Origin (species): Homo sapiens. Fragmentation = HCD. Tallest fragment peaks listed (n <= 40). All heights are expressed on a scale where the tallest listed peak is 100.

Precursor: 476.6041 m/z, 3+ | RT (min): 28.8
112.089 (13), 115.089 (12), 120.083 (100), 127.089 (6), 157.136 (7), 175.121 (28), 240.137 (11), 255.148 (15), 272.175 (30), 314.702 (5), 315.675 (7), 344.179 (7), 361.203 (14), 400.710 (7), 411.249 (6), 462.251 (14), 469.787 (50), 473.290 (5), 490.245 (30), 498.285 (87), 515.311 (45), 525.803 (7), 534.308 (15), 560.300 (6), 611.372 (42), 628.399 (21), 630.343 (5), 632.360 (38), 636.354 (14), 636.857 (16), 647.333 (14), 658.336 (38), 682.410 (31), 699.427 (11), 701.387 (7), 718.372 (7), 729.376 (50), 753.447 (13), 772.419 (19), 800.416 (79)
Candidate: FGREPAAAISRPR (confidence 99%)
Chemical formula: C62H102N22O17; Theoretical neutral mass: 1426.7793 Da; Mass error: +7.8 ppm; Matched intensity: 89%; Bond coverage: 8 of 12; Stretches of unproven order: F1-R3, P5-A6, S10-R11
Fragment matches: 112.09 is imm(R-NH3), 120.08 is imm(F), 175.12 is y(1), 240.14 is internal-PAA, 255.15 is y(2)-NH3, 272.18 is y(2), 314.70 is y(5)^2+, 344.18 is b(3)-NH3, 361.20 is b(3), 400.71 is b(8)^2+, 411.25 is y(3)-NH3, 462.25 is a(4), 469.79 is y(9)^2+, 490.25 is b(4), 498.29 is y(4)-NH3, 515.31 is y(4), 534.31 is y(10)^2+, 611.37 is y(5)-NH3, 628.40 is y(5), 630.34 is a(6), 632.36 is y(12)-NH3^2+, 658.34 is b(6), 682.41 is y(6)-NH3, 699.43 is y(6), 729.38 is b(7), 753.45 is y(7)-NH3, 772.42 is a(8), 800.42 is b(8)